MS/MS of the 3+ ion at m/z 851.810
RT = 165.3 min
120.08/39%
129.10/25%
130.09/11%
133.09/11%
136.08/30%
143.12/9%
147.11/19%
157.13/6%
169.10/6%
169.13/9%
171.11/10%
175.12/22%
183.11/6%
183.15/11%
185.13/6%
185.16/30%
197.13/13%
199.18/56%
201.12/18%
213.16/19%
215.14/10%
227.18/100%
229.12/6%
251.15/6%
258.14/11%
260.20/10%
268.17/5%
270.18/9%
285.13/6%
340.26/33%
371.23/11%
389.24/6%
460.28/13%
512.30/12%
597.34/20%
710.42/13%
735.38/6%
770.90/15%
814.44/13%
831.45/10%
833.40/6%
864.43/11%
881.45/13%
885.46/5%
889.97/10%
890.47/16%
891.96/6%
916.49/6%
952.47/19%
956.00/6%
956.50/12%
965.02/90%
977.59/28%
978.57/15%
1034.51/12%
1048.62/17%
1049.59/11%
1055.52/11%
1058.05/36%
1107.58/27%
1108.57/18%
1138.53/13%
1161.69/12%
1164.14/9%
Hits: {"ILIVGEPGFGQGSHLAPAVIHALEK": 0.99}
Chemical formula: C118H189N31O32
Explained intensity: 67%
Cleavages seen: 14 of 24
Protein: ATPase family AAA domain-containing protein 2 (ATAD2, Q6PL18)
Organism: Homo sapiens
Neutral mass: 2552.408 Da
Fragment ions: y1 at 147.11; y3 at 389.24; y4 at 460.28; y5 at 597.34; y6 at 710.42; y9 at 977.59; y10 at 1048.62; y11 at 1161.69; y16++ at 814.44; y18++ at 916.49; y19++ at 965.02; y21++ at 1058.05; y22++ at 1107.58; y23++ at 1164.14; b2 at 227.18; b3 at 340.26; y1-H2O at 129.10; y1-NH3 at 130.09; y2-H2O at 258.14; y3-H2O at 371.23; y19-H2O++ at 956.00; y19-NH3++ at 956.50; a2 at 199.18; internal AV-CO at 143.12; internal LA-CO at 157.13; internal AP at 169.10; internal AV at 171.11; internal LA at 185.13; internal IV-CO at 185.16; internal IV at 213.16; internal HL at 251.15; internal PAV at 268.17; internal IVG at 270.18; immonium F at 120.08

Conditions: Organism: Homo sapiens. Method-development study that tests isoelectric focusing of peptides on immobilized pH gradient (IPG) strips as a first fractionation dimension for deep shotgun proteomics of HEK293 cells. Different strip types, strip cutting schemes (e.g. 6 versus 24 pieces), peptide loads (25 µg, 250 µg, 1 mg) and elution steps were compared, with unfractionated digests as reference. Conditions of this sample: run type: fraction series; strain: HEK293; material: cells; dose: 250 µg peptide; fraction: 05. Protease for the digest: trypsin. Fragmentation method: HCD.